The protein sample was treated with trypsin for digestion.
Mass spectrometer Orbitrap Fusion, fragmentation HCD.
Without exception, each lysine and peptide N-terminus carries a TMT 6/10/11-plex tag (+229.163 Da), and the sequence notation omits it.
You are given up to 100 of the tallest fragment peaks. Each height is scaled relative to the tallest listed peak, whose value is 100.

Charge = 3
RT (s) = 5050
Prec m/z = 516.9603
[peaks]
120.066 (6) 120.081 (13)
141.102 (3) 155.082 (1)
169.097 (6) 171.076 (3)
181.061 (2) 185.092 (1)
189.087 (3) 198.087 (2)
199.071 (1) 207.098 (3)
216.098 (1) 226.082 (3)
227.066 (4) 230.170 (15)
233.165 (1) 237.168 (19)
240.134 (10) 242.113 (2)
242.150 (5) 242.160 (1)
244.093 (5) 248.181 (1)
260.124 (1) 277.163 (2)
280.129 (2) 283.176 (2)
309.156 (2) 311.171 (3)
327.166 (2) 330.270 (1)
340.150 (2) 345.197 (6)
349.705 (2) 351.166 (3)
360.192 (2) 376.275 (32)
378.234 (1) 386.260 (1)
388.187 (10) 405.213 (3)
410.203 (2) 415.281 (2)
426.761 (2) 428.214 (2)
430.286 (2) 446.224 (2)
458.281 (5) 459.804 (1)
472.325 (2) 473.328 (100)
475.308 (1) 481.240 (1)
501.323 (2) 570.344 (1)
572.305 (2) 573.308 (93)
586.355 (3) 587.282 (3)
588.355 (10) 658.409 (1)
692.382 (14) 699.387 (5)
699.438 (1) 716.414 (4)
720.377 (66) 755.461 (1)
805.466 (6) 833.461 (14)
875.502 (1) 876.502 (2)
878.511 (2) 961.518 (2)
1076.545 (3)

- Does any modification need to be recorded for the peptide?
  Modifications to report: none.

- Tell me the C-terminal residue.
  Residue: lysine (K).

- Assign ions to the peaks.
  imm. F 120.081 | internal QD-CO 216.098 | tag ion 230.170 | y2^2 237.168 | internal LQ 242.150 | internal QD 244.093 | b1 345.197 | y4-H2O^2 349.705 | y1 376.275 | a2 430.286 | b2 458.281 | y2 473.328 | y3-H2O 570.344 | b3 573.308 | y3 588.355 | a4 692.382 | y4-NH3 699.387 | y4 716.414 | b4 720.377 | a5 805.466 | b5 833.461 | b6 961.518 | b7 1076.545

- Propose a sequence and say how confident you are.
  1. DLDFLQDPK (secure, 99%)